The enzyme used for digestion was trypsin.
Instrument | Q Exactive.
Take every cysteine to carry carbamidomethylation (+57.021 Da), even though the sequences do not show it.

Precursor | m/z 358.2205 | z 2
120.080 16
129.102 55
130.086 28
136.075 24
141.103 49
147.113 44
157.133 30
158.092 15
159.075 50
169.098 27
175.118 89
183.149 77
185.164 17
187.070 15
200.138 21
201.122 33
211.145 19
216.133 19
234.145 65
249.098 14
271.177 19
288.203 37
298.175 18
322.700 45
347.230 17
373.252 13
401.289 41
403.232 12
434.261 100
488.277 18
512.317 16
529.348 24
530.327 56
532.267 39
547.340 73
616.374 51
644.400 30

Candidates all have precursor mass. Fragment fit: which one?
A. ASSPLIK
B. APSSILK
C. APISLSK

C
Looking at matched b and y ions, we get 4 for A, 5 for B and 8 for C.

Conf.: 95%
Fragment assignments: y1 147.113; y2 234.145; y3 347.230; y4 434.261; y5 547.340; y6 644.400; y6++ 322.700; b2 169.098; y1-H2O 129.102; y1-NH3 130.086; y2-H2O 216.133; a2 141.103; int PI-CO 183.149; int IS 201.122; int PI 211.145; int PIS 298.175